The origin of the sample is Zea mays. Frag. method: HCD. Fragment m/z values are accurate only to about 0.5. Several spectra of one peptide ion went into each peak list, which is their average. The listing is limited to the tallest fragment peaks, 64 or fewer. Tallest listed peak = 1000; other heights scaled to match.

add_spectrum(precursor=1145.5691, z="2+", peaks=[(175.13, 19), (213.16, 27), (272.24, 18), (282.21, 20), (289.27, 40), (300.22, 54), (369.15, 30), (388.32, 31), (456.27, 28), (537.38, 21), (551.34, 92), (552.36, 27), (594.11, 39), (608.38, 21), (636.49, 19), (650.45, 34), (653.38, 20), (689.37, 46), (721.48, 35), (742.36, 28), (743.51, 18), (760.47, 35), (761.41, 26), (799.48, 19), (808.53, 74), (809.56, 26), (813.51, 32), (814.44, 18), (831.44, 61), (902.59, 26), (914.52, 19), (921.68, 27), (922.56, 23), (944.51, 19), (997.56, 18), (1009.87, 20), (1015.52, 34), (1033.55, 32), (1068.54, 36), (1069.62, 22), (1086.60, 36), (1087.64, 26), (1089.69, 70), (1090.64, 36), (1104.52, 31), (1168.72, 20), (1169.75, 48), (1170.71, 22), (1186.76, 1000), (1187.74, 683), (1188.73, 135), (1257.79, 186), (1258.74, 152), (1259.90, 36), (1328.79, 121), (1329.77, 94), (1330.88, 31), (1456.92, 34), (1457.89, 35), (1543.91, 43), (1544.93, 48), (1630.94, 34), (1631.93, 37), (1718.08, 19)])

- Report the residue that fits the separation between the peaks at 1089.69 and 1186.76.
  Observed 97.07, residue mass 97.05, matched to proline (P).

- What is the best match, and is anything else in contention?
  ATTPDSSSSQAAPPALSAVYVNR
Certainty: 0.99

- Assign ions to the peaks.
  175.13 -> y1, 289.27 -> y2, 388.32 -> y3, 551.34 -> y4, 650.45 -> y5, 721.48 -> y6, 808.53 -> y7, 921.68 -> y8, 1089.69 -> y10, 1186.76 -> y11, 594.11 -> y11(2+), 1257.79 -> y12, 1328.79 -> y13, 1456.92 -> y14, 1543.91 -> y15, 1630.94 -> y16, 1033.55 -> b11, 1104.52 -> b12, 272.24 -> y2-NH3, 1168.72 -> y11-H2O, 1169.75 -> y11-NH3, 944.51 -> b10-H2O, 1015.52 -> b11-H2O, 1086.60 -> b12-H2O, 552.36 -> y4 13C, 809.56 -> y7 13C, 1090.64 -> y10 13C, 1170.71 -> y11-NH3 13C, 1187.74 -> y11 13C, 1258.74 -> y12 13C, 1329.77 -> y13 13C, 1457.89 -> y14 13C, 1544.93 -> y15 13C, 1631.93 -> y16 13C

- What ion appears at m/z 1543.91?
  Identity of m/z 1543.91: y15 - the last 15 residues (SQAAPPALSAVYVNR), charge 1+.